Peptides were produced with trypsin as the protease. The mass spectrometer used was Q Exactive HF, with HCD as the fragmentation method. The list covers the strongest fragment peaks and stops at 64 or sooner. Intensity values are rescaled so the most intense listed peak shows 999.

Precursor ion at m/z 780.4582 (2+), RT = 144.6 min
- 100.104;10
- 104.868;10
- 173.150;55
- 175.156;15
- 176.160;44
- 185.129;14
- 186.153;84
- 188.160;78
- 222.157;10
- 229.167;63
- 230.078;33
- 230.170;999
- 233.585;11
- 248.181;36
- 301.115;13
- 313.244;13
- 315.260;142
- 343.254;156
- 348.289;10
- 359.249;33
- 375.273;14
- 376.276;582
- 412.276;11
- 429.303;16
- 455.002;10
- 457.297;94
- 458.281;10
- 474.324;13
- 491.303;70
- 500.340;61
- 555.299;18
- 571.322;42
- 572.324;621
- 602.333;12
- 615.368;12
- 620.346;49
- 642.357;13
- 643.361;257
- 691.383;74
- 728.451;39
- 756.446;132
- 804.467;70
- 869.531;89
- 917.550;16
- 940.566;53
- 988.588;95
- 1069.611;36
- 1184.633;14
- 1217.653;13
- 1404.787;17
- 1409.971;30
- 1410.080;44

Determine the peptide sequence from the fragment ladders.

The neutral mass calculated from the precursor m/z 780.4582 and charge 2+ is 1558.902 Da.

y ladder from the C-terminus, baseline water + proton = 19.018:
y1 376.276: +357.258 = K(+229.16)
y2 491.303: +115.027 = D
y3 620.346: +129.043 = E
y4 691.383: +71.037 = A
y5 804.467: +113.084 = L/I
y6 917.550: +113.083 = L/I
y7 988.588: +71.038 = A
y9 1217.653: +229.065 = a gap, perhaps D + N
Whole peptide (MH+) minus the last y ion: 342.26 = L/I with the terminal +229.16

b ladder, starting at 1.007 for a proton, read from the N-terminus:
b1 343.254: +342.247 = L/I with the terminal +229.16
b2 457.297: +114.043 = N
b3 572.324: +115.027 = D
b4 643.361: +71.037 = A
b5 756.446: +113.085 = L/I
b6 869.531: +113.085 = L/I
b7 940.566: +71.035 = A
b8 1069.611: +129.045 = E
b9 1184.633: +115.022 = D
From the last b ion to the whole peptide (MH+ - H2O): 357.27 = K(+229.16)

Assigned peptide (tmt)-LNDAILAEDK(tmt), theoretical mass 1558.897 Da. The ladders do not distinguish L from I.

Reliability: 0.99
Matched peaks: 185.13: internal AI | 230.08: internal ND | 230.17: tag ion | 301.12: internal NDA | 315.26: a1 | 343.25: b1 | 359.25: y1-NH3 | 376.28: y1 | 429.30: a2 | 457.30: b2 | 491.30: y2 | 555.30: b3-NH3 | 572.32: b3 | 602.33: y3-H2O | 615.37: a4 | 620.35: y3 | 643.36: b4 | 691.38: y4 | 728.45: a5 | 756.45: b5 | 804.47: y5 | 869.53: b6 | 917.55: y6 | 940.57: b7 | 988.59: y7 | 1069.61: b8 | 1184.63: b9 | 1217.65: y9